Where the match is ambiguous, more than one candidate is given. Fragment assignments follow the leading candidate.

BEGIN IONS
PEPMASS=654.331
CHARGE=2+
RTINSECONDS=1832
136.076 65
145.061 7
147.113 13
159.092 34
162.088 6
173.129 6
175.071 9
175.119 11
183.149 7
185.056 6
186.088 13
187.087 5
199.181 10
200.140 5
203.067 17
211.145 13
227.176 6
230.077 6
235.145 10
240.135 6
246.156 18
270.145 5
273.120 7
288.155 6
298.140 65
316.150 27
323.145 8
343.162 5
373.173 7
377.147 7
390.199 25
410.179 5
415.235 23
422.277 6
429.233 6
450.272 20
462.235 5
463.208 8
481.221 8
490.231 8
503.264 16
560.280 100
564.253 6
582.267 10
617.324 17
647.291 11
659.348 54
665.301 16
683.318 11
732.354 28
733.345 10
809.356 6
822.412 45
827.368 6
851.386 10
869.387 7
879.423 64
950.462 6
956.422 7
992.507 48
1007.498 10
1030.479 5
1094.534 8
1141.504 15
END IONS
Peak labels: 147.113 y1 | 175.071 a2 | 185.056 b2-H2O | 203.067 b2 | 288.155 a3 | 298.140 b3-H2O | 316.150 b3 | 343.162 int DNI | 373.173 y3-NH3 | 377.147 int FDN | 390.199 y3 | 429.233 b4 | 490.231 int LFDN | 617.324 y5 | 732.354 y6 | 879.423 y7 | 992.507 y8
Proposed peptide: DSILFDNINEK
Chance of being right: 99%
PTMs: none | Formula: C57H90N14O21 | Cleavages seen: 7 of 10 | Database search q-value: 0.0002 | Stretches of unproven order: D1-S2, N7-I8, N9-E10

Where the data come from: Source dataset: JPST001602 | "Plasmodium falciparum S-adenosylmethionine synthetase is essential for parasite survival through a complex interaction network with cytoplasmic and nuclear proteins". Recorded for this sample: organism: Plasmodium falciparum; strain: NF54; extract: streptavidin pull-down of biotinylated proteins; method: nanoLC-MS/MS Orbitrap Exploris 480 DDA positive mode. Protease used: trypsin. Fragmentation used: HCD.